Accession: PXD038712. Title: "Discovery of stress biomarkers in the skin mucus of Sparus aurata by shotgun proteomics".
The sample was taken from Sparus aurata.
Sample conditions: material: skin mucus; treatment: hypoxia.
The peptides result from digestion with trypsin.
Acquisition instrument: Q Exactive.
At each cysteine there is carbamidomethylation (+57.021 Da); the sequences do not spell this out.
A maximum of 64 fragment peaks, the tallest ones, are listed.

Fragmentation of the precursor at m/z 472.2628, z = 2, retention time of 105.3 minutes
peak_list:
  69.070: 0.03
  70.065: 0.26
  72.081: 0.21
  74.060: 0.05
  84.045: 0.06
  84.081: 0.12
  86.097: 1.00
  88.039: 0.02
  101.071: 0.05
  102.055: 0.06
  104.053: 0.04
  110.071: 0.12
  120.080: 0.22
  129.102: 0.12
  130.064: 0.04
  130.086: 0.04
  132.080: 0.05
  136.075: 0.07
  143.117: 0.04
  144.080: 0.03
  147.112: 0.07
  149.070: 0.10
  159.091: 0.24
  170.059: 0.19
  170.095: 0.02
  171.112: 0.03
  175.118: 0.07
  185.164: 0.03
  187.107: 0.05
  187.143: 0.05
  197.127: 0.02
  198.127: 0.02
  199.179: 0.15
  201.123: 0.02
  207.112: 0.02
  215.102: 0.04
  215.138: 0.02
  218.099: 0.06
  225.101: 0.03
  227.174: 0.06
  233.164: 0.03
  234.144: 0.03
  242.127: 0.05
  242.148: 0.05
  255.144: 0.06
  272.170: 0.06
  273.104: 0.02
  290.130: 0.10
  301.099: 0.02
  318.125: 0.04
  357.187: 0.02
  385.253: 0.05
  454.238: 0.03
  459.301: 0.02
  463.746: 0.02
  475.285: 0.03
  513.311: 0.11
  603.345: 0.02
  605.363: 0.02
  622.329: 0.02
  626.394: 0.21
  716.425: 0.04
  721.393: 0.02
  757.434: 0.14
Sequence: WMIQIPR
Est. probability: 99%
Modifications: none
Mass error: +0.1 ppm
Explained intensity: 50%
Cleavages seen: 6 of 6
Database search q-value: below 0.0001
Observed mass: 942.511 Da
Interpreted peaks: {"imm L/I": 86.10, "imm P": 70.07, "imm W": 159.09, "y5": 626.39, "y6": 757.43, "y4": 513.31, "a2": 290.13, "y1": 175.12, "y2": 272.17, "imm Q-NH3": 84.05, "y2-NH3": 255.14, "IQ internal": 242.15, "imm Q": 101.07, "y3": 385.25, "b2": 318.13, "imm M": 104.05, "parent-NH3(2+)": 463.75}
Probably mixed in: AREPPALDVVIFDGVRK/4 at m/z 471.27, with y1 147.11, b3 357.19, b4 454.24, y4 459.30, b6 622.33, y6 721.39